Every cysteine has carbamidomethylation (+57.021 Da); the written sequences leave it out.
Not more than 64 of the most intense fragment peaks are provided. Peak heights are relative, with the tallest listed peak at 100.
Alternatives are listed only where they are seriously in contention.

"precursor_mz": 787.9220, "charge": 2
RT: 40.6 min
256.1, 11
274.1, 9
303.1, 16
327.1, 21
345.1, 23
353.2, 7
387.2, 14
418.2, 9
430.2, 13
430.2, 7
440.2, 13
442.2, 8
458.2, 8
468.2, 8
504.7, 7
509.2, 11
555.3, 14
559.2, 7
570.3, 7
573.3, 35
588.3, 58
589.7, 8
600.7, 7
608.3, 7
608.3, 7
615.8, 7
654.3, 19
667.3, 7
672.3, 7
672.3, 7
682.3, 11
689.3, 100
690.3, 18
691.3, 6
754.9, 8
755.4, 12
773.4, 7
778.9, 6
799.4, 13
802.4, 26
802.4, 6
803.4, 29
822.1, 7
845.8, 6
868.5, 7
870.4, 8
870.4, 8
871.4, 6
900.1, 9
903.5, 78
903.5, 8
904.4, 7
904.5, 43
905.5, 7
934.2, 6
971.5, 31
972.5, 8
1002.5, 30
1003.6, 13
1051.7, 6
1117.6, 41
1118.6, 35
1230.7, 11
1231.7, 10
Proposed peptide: SVSALDVTITGIDQR - secure, 99%
Molecular formula: C66H115N19O25
Calculated mass: 1573.8312 Da
Precursor mass error: -1.1 ppm
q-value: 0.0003
Precursor neutral mass: 1573.829 Da
What each peak is: [(256.1, "b3-H2O"), (274.1, "b3"), (303.1, "y2"), (327.1, "b4-H2O"), (345.1, "b4"), (418.2, "y3"), (430.2, "a5"), (440.2, "b5-H2O"), (458.2, "b5"), (555.3, "b6-H2O"), (559.2, "y10++"), (570.3, "y5-H2O"), (573.3, "b6"), (588.3, "y5"), (615.8, "y11++"), (654.3, "b7-H2O"), (689.3, "y6"), (690.3, "y6 isotope"), (755.4, "b8-H2O"), (773.4, "b8"), (778.9, "precursor-H2O++"), (802.4, "y7"), (868.5, "b9-H2O"), (903.5, "y8"), (1002.5, "y9"), (1003.6, "y9 isotope"), (1117.6, "y10"), (1118.6, "y10 isotope"), (1230.7, "y11"), (1231.7, "y11 isotope")]

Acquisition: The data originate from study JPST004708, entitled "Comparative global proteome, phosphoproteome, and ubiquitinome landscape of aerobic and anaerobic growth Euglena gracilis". Sample organism: Euglena gracilis. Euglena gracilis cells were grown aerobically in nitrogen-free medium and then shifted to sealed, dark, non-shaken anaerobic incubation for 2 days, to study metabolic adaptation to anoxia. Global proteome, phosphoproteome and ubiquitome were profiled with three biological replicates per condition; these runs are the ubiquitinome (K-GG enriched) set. Sample details: strain: NIES-48; material: cells; treatment: anaerobic (sealed, dark, no shaking, 2 days); medium: nitrogen-free modified Cramer-Myers medium pH 3.5; extract: K-epsilon-GG ubiquitin remnant peptide enrichment; method: timsTOF HT, 60 min gradient, DDA. Proteins were proteolysed with trypsin. Fragments were measured at unit resolution, so match them within 0.5 m/z.